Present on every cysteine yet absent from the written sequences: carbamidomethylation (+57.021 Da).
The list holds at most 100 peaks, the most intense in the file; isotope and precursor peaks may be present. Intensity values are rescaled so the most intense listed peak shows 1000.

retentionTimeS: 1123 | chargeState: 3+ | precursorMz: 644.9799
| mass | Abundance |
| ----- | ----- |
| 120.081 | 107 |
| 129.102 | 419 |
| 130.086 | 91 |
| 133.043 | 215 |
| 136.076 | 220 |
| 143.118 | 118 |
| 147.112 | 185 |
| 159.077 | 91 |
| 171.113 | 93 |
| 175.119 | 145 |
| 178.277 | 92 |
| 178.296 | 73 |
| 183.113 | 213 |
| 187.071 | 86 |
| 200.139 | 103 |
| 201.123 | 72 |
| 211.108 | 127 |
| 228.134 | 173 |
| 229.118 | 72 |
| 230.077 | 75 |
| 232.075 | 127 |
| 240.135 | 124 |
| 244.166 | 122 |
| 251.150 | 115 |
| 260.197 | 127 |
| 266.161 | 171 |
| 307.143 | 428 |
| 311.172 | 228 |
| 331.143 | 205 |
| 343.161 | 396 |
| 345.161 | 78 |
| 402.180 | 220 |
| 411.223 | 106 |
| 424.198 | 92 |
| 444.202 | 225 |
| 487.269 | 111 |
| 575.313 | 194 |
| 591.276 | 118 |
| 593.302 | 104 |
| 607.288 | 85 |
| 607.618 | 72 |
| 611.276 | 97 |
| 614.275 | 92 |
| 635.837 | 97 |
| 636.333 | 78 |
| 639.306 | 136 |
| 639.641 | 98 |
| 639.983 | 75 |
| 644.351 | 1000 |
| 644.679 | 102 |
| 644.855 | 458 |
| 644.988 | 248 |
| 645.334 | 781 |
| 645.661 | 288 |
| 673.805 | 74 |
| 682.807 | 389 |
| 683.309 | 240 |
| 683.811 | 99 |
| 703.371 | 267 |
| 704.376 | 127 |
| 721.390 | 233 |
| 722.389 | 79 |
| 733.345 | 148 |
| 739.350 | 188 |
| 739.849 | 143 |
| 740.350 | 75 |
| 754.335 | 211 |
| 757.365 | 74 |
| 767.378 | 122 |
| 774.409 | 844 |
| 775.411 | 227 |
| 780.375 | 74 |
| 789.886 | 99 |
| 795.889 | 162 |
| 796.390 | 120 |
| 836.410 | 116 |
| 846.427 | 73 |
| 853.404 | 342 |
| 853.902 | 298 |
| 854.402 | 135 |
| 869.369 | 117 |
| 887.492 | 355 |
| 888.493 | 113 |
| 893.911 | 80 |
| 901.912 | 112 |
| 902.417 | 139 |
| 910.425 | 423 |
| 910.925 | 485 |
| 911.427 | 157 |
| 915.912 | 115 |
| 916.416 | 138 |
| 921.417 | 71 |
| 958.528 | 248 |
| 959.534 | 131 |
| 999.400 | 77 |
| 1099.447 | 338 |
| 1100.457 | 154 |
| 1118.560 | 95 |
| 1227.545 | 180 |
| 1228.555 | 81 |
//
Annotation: 147.112 -> y1, 307.143 -> y2, 444.202 -> y3, 591.276 -> y4, 754.335 -> y5, 869.369 -> y6, 1099.447 -> y8, 1227.545 -> y9, 614.275 -> y9^2, 682.807 -> y10^2, 739.350 -> y11^2, 795.889 -> y12^2, 853.404 -> y13^2, 910.425 -> y14^2, 607.288 -> y14^3, 228.134 -> b2, 343.161 -> b3, 893.911 -> b14^2, 129.102 -> y1-18, 130.086 -> y1-17, 673.805 -> y10-18^2, 901.912 -> y14-17^2, 211.108 -> b2-17, 200.139 -> a2, 639.306 -> precursor-17^3, 120.081 -> imm(F), 133.043 -> imm(C(cam)), 136.076 -> imm(Y), 607.618 -> y14^3 isotope, 639.641 -> precursor-17^3 isotope, 683.309 -> y10^2 isotope, 683.811 -> y10^2 2nd isotope, 739.849 -> y11^2 isotope, 740.350 -> y11^2 2nd isotope, 796.390 -> y12^2 isotope, 853.902 -> y13^2 isotope, 854.402 -> y13^2 2nd isotope, 902.417 -> y14-17^2 isotope, 910.925 -> y14^2 isotope, 911.427 -> y14^2 2nd isotope, 1100.457 -> y8 isotope, 1228.555 -> y9 isotope
Peptide: LNDLLHKTEDYFHCK
Conf.: 99%
Formula: C86H129N23O26S; Precursor mass error: -1.1 ppm; Matched intensity: 44%; Bonds covered: 13 of 14; Protein: Tudor domain-containing protein 7 (Tdrd7, Q8K1H1); Protein's organism: Mus musculus; Measured neutral mass: 1931.918 Da; Residues whose order the peaks leave open: T8-E9
Likely also present: GLCAIAQAESLR [z=2] - 171.113 -> b2, 175.119 -> y1, 331.143 -> b3, 402.180 -> b4, 575.313 -> y5, 703.371 -> y6, 774.409 -> y7, 887.492 -> y8, 958.528 -> y9, 1118.560 -> y10

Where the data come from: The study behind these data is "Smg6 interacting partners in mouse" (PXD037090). Source species: Mus musculus. The sample: material: chromatoid body from testis; genotype: control (Smg6 floxed, Ngn3-Cre negative); extract: DDX4 immunoprecipitation (chromatoid body isolation). Proteins were proteolysed with trypsin. The measurements used LTQ Orbitrap Elite as the mass spectrometer and HCD for fragmentation.